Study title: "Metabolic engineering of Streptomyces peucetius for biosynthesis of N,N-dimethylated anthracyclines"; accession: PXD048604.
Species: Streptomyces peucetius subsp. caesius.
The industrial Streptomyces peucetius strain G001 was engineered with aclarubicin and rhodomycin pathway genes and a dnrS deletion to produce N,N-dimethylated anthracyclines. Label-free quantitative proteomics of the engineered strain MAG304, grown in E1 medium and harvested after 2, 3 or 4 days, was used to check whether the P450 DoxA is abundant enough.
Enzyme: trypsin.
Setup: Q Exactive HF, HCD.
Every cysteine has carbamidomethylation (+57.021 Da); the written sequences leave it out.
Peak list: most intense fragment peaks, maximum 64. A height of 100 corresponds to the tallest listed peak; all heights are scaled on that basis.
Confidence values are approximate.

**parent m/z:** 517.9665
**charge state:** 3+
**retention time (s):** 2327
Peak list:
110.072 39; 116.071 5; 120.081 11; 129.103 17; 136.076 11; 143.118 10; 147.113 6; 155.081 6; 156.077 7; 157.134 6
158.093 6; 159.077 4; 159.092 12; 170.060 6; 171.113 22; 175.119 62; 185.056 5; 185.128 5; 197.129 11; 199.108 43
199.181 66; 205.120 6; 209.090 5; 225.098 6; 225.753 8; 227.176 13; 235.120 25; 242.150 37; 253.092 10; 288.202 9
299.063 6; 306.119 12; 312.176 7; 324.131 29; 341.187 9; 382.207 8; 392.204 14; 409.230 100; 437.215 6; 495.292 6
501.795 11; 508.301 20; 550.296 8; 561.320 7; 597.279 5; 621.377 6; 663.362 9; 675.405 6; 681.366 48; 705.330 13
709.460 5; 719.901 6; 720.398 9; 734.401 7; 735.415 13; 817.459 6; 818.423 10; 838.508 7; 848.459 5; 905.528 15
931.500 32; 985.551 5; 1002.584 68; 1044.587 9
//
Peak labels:
* 175.119 = y1
* 312.176 = y2
* 409.230 = y3
* 205.120 = y3²⁺
* 508.301 = y4
* 621.377 = y5
* 735.415 = y6
* 905.528 = y8
* 1002.584 = y9
* 501.795 = y9²⁺
* 663.362 = y12²⁺
* 719.901 = y13²⁺
* 227.176 = b2
* 550.296 = b5
* 817.459 = b8
* 931.500 = b9
* 1044.587 = b10
* 158.093 = y1-NH3
* 392.204 = y3-NH3
* 985.551 = y9-NH3
* 199.181 = a2
* 143.118 = int GL-CO
* 155.081 = int PG
* 157.134 = int LA-CO
* 171.113 = int GL
* 185.128 = int LA
* 197.129 = int VP
* 225.098 = int DH-CO
* 235.120 = int HP
* 253.092 = int DH
* 324.131 = int ADH
* 382.207 = int PGLN
* 437.215 = int LADH
* 495.292 = int PGLNI
* 110.072 = imm(H)
* 720.398 = y13²⁺ iso1
Peptide: LLADHPGLNIVPHR [secure, 99%]
Calculated monoisotopic mass: 1550.8681 Da; Backbone bonds with an ion: 10 of 13; Precursor neutral mass: 1550.878 Da